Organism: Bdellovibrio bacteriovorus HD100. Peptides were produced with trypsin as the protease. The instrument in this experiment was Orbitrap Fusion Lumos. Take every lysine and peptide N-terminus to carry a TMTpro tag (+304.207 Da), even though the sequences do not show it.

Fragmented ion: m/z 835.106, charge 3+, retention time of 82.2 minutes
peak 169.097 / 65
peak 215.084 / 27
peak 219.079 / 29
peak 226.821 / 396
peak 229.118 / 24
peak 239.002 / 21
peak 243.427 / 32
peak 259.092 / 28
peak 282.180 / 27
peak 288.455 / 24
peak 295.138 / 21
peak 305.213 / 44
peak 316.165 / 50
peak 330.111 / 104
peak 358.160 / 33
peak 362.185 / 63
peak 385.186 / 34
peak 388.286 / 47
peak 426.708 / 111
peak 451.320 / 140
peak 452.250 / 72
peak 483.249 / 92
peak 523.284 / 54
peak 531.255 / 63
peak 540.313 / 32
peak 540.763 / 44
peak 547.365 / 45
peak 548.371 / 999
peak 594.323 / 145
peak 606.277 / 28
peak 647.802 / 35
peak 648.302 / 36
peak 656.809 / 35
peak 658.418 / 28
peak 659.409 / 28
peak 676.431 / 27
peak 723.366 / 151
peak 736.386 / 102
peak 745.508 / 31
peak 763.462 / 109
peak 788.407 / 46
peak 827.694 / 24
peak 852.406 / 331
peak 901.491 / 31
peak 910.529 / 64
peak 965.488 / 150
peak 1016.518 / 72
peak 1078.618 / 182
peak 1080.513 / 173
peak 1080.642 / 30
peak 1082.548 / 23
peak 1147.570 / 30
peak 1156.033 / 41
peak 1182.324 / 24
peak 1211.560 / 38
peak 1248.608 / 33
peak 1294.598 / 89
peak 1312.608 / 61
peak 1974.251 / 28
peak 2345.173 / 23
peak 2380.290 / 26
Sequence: M(ox)AAEEIDMTLPAFSQPK
Assignment confidence: very high
Also possible: -
Modifications: oxidation on M1; Elemental formula: C98[13C]14H181N21[15N]4O34S2; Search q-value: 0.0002; Measured neutral mass: 2502.296 Da; Order taken from the database: P11-A12
Fragment matches: 548.371 (y2), 852.406 (b5), 1078.618 (y7), 1080.513 (b7), 723.366 (b4), 965.488 (b6), 594.323 (b3), 451.320 (y1), 763.462 (y4), 1294.598 (b9-H2O), 452.250 (b1), 1016.518 (b7-CH4SO), 169.097 (PA internal), 910.529 (y5), 531.255 (PAFSQ internal), 1312.608 (b9), 523.284 (b2), 316.165 (PAF internal), 788.407 (b5-CH4SO), 305.213 (tag ion), 1211.560 (b8), 1248.608 (b9-CH4SO), 358.160 (EID internal), 901.491 (b6-CH4SO), 658.418 (y3-H2O), 659.409 (y3-NH3), 259.092 (EE internal), 676.431 (y3), 282.180 (LPA internal), 229.118 (ID internal)